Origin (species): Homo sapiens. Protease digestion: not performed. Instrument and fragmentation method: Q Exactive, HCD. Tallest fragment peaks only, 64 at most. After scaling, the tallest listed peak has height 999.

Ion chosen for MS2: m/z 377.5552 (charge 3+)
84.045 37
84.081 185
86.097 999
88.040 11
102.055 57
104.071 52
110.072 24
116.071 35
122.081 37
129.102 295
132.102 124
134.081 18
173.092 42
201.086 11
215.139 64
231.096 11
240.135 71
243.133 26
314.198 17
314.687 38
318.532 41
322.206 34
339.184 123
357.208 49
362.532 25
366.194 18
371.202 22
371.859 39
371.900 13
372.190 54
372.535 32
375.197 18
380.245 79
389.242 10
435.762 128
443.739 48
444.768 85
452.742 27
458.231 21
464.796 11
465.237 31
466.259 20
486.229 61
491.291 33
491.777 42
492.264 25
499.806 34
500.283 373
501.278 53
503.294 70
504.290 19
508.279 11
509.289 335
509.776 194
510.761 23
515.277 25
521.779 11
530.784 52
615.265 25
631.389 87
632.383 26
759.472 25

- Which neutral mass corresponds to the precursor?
  (m/z − 1.00728) × 3 = 1129.644 Da.

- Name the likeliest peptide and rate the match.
    IEEKKNRTL [confident, 98%]

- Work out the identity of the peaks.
  84.045 = immonium E-H2O; 84.081 = immonium K-NH3; 86.097 = immonium L/I; 102.055 = immonium E; 132.102 = y1; 215.139 = a2; 243.133 = b2; 314.687 = b5^2; 380.245 = y6^2; 435.762 = y7-H2O^2; 444.768 = y7^2; 500.283 = b8^2; 503.294 = y4; 509.289 = y8^2; 631.389 = y5

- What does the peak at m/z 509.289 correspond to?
  m/z 509.289 = y8^2; the last 8 residues (EEKKNRTL), charge 2+.

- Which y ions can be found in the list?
  y1, y4, y5, y6, y7 and y8.

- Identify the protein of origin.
  Zinc finger-containing ubiquitin peptidase 1 (ZUP1, Q96AP4), residues 498 to 506.

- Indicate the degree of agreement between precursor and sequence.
  Taking 377.5558 as the calculated m/z, the error equals -1.5 ppm.